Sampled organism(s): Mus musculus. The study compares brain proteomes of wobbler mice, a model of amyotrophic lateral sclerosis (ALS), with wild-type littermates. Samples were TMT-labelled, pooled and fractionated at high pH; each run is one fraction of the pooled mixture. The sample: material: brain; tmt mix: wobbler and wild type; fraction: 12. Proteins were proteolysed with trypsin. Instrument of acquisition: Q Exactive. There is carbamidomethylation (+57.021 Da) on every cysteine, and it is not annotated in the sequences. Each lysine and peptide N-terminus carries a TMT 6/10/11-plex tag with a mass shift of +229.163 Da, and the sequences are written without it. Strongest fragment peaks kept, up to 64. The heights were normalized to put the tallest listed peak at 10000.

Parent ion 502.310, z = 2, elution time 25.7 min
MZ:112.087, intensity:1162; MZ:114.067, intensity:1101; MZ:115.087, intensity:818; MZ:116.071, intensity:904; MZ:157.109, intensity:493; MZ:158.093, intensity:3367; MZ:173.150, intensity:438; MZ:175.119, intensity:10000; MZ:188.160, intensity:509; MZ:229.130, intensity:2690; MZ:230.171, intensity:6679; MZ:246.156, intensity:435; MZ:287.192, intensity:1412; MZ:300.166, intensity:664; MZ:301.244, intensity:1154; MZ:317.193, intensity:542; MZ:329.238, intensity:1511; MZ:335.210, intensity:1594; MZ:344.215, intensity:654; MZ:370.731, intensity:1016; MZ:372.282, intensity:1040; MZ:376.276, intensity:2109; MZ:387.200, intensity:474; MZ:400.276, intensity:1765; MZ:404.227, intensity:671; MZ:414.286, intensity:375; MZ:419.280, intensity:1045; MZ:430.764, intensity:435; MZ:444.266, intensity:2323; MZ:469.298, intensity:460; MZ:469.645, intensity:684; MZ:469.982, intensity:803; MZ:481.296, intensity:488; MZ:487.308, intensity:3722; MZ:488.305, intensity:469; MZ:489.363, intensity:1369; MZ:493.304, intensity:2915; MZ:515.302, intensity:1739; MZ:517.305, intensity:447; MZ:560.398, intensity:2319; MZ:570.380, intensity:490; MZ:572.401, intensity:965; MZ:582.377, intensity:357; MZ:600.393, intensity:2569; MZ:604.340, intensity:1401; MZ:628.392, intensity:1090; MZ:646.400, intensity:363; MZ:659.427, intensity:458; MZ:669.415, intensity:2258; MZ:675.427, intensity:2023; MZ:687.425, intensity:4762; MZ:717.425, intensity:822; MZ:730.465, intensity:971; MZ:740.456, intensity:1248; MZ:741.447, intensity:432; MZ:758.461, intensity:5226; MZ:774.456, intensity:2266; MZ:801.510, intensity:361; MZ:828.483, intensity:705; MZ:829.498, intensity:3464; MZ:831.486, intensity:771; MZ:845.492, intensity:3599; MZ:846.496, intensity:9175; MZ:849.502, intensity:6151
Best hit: GLSLSAAR
How sure: secure
Close rivals: nothing close
Mods: only the fixed ones; Formula: C40[13C]4H79N12[15N]O13; Theoretical neutral mass: 1002.6025 Da; Explained intensity: 55%; Bonds covered: 7 of 7; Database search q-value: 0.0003; Observed mass: 1002.605 Da
Annotated peaks:
m/z 112.09: imm. R-NH3
m/z 157.11: y1-H2O
m/z 158.09: y1-NH3
m/z 175.12: y1
m/z 229.13: y2-NH3
m/z 230.17: whole tag
m/z 246.16: y2
m/z 287.19: b1
m/z 300.17: y3-NH3
m/z 317.19: y3
m/z 372.28: a2
m/z 387.20: y4-NH3
m/z 400.28: b2
m/z 404.23: y4
m/z 469.30: b3-H2O
m/z 487.31: b3
m/z 493.30: prec-H2O 2+
m/z 517.31: y5
m/z 572.40: a4
m/z 582.38: b4-H2O
m/z 600.39: b4
m/z 604.34: y6
m/z 659.43: a5
m/z 669.42: b5-H2O
m/z 687.43: b5
m/z 717.43: y7
m/z 730.47: a6
m/z 740.46: b6-H2O
m/z 758.46: b6
m/z 829.50: b7